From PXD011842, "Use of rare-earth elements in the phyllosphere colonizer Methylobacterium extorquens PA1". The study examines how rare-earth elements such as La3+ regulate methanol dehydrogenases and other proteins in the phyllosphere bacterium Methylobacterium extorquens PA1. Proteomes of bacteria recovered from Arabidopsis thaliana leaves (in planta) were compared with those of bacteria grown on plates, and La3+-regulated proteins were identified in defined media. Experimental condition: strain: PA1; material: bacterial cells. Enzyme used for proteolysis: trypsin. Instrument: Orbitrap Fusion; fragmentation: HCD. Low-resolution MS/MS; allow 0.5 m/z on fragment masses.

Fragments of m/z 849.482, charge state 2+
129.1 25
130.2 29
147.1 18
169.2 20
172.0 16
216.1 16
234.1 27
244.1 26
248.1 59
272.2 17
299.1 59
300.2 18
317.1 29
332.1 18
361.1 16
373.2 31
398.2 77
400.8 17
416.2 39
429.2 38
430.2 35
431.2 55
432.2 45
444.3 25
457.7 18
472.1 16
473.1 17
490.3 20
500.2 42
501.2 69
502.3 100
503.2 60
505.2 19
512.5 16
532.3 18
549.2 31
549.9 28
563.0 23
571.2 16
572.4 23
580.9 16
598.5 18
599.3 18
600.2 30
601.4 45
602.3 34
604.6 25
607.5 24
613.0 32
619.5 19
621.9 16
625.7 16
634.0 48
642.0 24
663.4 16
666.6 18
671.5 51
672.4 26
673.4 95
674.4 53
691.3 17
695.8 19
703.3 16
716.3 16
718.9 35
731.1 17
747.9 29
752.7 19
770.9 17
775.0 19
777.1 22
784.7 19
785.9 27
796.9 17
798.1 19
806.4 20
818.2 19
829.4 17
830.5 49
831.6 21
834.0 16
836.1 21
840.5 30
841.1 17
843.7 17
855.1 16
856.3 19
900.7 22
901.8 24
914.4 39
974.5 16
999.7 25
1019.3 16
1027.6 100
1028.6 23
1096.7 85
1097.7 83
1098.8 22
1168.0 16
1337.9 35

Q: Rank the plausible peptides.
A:
1) ARDTASVNVLPAAAITK: very high

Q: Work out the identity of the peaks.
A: y1-H2O at 129.1; y1 at 147.1; y2 at 248.1; y3 at 361.1; b4 at 444.3; y11++ at 549.2; b13++ at 634.0; y7 at 671.5; y7 13C at 672.4; parent-H2O++ at 840.5; b9 at 914.4; b10 at 1027.6; b10 13C at 1028.6; y11 at 1096.7; b14 at 1337.9

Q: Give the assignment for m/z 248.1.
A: The identity of the m/z 248.1 peak is y2: the last 2 residues (TK), charge 1+.

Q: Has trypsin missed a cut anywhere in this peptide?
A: Yes, 1: after R2.

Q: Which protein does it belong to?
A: Dihydroorotase (BK022_24310, A0A1S1P0F7), residues 116 to 132; number of other genes with the same peptide: 1.